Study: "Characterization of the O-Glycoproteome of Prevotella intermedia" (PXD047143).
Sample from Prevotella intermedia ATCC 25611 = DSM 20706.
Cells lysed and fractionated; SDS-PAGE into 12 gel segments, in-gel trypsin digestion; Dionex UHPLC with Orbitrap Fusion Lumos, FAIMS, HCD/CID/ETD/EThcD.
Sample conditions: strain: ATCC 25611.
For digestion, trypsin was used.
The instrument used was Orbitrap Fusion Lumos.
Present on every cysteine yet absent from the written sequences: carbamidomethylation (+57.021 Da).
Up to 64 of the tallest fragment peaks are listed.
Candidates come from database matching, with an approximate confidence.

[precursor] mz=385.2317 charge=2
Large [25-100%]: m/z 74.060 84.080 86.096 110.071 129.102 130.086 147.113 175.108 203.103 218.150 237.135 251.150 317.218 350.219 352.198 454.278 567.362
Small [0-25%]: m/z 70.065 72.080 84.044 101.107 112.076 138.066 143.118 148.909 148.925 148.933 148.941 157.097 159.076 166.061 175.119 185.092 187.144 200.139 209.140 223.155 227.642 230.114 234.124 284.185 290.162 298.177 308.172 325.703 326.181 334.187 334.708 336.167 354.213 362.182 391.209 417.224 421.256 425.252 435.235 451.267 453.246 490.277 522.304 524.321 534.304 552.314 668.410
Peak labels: 147.113 y1, 218.150 y2, 317.218 y3, 454.278 y4, 227.642 y4 2+, 567.362 y5, 284.185 y5 2+, 668.410 y6, 334.708 y6 2+, 203.103 b2, 453.246 b4, 552.314 b5, 129.102 y1-H2O, 130.086 y1-NH3, 200.139 y2-H2O, 325.703 y6-H2O 2+, 185.092 b2-H2O, 298.177 b3-H2O, 435.235 b4-H2O, 534.304 b5-H2O, 74.060 a1, 175.108 a2, 425.252 a4, 524.321 a5, 209.140 int(HV-CO), 223.155 int(LH-CO), 237.135 int(HV), 251.150 int(LH), 308.172 int(HVA), 334.187 int(TLH-H2O), 350.219 int(LHV), 352.198 int(TLH), 421.256 int(LHVA), 451.267 int(TLHV), 72.080 Imm-V, 84.080 Imm-K-NH3, 86.096 Imm-L/I, 101.107 Imm-K, 110.071 Imm-H
Matches:
#1 TTLHVAK	99%
Modified residues: none | Formula: C34H60N10O10 | Precursor error: -0.7 ppm | Bonds covered: 6 of 6 | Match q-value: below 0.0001